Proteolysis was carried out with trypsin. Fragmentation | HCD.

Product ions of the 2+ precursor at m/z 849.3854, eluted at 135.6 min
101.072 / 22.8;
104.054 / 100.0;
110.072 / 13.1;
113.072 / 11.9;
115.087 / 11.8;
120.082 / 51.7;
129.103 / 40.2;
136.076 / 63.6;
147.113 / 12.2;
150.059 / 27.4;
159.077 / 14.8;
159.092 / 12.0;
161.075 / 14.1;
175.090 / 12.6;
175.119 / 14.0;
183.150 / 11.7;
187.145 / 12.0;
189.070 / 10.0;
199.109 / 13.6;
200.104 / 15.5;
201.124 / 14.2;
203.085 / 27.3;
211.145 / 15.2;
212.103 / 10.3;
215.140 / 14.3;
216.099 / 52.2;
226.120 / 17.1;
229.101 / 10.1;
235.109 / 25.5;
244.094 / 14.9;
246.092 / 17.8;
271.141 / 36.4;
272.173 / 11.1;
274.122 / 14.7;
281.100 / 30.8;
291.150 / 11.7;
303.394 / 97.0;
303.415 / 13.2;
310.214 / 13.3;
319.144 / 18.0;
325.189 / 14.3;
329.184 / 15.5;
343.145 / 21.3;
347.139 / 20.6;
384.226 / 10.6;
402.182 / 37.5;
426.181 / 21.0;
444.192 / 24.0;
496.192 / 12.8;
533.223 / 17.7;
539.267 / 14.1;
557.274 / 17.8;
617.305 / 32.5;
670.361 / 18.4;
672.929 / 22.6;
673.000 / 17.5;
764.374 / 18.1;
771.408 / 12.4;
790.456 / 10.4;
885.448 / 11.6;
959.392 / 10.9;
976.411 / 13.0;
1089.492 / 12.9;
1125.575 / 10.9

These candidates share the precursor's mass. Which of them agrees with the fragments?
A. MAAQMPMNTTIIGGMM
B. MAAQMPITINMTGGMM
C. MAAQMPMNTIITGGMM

(C)
Match counts for b and y ions: 7 for A, 7 for B and 9 for C.

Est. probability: 0.99
Annotation: y(1)+ (150.059); y(2)+ (281.100); y(5)+ (496.192); b(2)+ (203.085); b(3)+ (274.122); b(4)+ (402.182); b(5)+ (533.223); b(9)+ (976.411); b(10)+ (1089.492); a(2)+ (175.090); int(TGG) (216.099); int(GGM) (246.092); int(AAQ) (271.141); int(NTI) (329.184); int(PMN) (343.145); int(MNT) (347.139); int(PMNT) (444.192); int(PMNTI) (557.274); int(PMNTII) (670.361); immonium Q (101.072); immonium M (104.054)